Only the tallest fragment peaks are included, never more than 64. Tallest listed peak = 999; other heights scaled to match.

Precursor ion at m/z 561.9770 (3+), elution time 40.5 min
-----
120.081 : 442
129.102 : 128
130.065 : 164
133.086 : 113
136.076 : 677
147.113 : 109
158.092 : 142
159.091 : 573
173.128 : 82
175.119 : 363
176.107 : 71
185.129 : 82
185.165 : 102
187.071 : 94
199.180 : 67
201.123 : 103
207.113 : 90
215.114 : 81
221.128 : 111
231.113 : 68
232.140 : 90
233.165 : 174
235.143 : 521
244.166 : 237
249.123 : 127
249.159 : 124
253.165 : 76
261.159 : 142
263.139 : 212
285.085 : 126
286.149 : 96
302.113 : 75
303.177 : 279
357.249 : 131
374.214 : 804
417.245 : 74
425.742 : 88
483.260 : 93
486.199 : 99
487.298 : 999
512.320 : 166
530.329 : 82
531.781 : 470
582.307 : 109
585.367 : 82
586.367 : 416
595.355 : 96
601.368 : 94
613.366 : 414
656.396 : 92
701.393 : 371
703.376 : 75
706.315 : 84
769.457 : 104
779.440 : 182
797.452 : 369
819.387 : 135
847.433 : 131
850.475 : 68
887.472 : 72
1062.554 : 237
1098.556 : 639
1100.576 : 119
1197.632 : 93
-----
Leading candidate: LRLETPSWDVIAAGR
Reliability: high
Alternatives: -
Precursor mass error: -0.7 ppm; Explained intensity: 53%; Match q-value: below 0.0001; Order not fixed by the main ion series: L1-E4, P6-S7
Annotation:
-----
120.081 : 442 = ?
129.102 : 128 = ?
130.065 : 164 = ?
133.086 : 113 = ?
136.076 : 677 = ?
147.113 : 109 = ?
158.092 : 142 = y(1)-NH3
159.091 : 573 = W immonium
173.128 : 82 = ?
175.119 : 363 = y(1)
176.107 : 71 = ?
185.129 : 82 = int IA
185.165 : 102 = ?
187.071 : 94 = ?
199.180 : 67 = ?
201.123 : 103 = ?
207.113 : 90 = ?
215.114 : 81 = y(2)-NH3
221.128 : 111 = ?
231.113 : 68 = ?
232.140 : 90 = y(2)
233.165 : 174 = ?
235.143 : 521 = ?
244.166 : 237 = ?
249.123 : 127 = ?
249.159 : 124 = ?
253.165 : 76 = b(2)-NH3
261.159 : 142 = ?
263.139 : 212 = ?
285.085 : 126 = ?
286.149 : 96 = y(3)-NH3
302.113 : 75 = int WD
303.177 : 279 = y(3)
357.249 : 131 = ?
374.214 : 804 = y(4)
417.245 : 74 = ?
425.742 : 88 = ?
483.260 : 93 = b(8)-H2O 2+
486.199 : 99 = int PSWD
487.298 : 999 = y(5)
512.320 : 166 = b(4)
530.329 : 82 = ?
531.781 : 470 = ?
582.307 : 109 = ?
585.367 : 82 = a(5)
586.367 : 416 = y(6)
595.355 : 96 = b(5)-H2O
601.368 : 94 = ?
613.366 : 414 = b(5)
656.396 : 92 = ?
701.393 : 371 = y(7)
703.376 : 75 = ?
706.315 : 84 = ?
769.457 : 104 = a(7)
779.440 : 182 = b(7)-H2O
797.452 : 369 = b(7)
819.387 : 135 = ?
847.433 : 131 = ?
850.475 : 68 = ?
887.472 : 72 = y(8)
1062.554 : 237 = ?
1098.556 : 639 = b(9)
1100.576 : 119 = ?
1197.632 : 93 = b(10)
-----

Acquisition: The protease here was trypsin. Acquisition was done on Q Exactive.